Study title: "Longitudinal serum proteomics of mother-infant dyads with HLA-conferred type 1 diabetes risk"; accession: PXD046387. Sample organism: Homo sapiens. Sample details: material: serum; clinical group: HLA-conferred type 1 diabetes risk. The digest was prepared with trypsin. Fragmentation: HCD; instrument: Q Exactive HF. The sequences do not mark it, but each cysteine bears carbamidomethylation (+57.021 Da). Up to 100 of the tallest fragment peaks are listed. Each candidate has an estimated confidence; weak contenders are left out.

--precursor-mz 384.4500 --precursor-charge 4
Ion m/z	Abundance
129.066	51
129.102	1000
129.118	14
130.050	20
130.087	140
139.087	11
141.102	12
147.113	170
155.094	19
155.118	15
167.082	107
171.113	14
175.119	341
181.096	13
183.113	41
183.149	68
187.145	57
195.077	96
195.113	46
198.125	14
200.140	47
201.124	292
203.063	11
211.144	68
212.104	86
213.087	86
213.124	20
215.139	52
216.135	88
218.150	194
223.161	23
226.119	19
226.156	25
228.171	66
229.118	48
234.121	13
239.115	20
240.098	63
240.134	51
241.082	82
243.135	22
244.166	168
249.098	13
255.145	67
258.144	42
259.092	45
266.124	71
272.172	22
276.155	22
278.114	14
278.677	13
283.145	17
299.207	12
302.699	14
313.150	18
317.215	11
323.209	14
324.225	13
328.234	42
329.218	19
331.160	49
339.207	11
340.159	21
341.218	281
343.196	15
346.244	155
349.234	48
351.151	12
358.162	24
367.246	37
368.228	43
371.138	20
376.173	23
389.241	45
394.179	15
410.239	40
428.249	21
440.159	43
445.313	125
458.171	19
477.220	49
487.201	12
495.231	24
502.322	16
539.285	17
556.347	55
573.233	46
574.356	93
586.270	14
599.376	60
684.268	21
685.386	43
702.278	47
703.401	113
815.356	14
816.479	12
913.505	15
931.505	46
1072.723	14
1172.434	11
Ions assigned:
147.11 → y1 +K
218.15 → y2 +A
346.24 → y3 +K
445.31 → y4 +V
223.16 → y4++
574.36 → y5 +E
703.40 → y6 +E
816.48 → y7 +L
931.51 → y8 +D
129.10 → y1-H2O
130.09 → y1-NH3
200.14 → y2-H2O
201.12 → y2-NH3
328.23 → y3-H2O
329.22 → y3-NH3
556.35 → y5-H2O
278.68 → y5-H2O++
685.39 → y6-H2O
343.20 → y6-H2O++
913.51 → y8-H2O
240.10 → b2-H2O
241.08 → b2-NH3
371.14 → b3-H2O
458.17 → b4-H2O
586.27 → b5-H2O
702.28 → b6-NH3
351.15 → b6-H2O++
815.36 → b7-NH3
299.21 → int VKA
313.15 → int SKD-H2O
331.16 → int SKD
358.16 → int DLE
428.25 → int EVKA
487.20 → int DLEE
Putative peptide: QEMSKDLEEVKAK
Match confidence: confident, 99%
Mods: none
Molecular formula: C64H111N17O24S
Bonds covered: 8 of 12
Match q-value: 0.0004
From protein: Apolipoprotein A-I (APOA1, P02647)
Protein's organism: Homo sapiens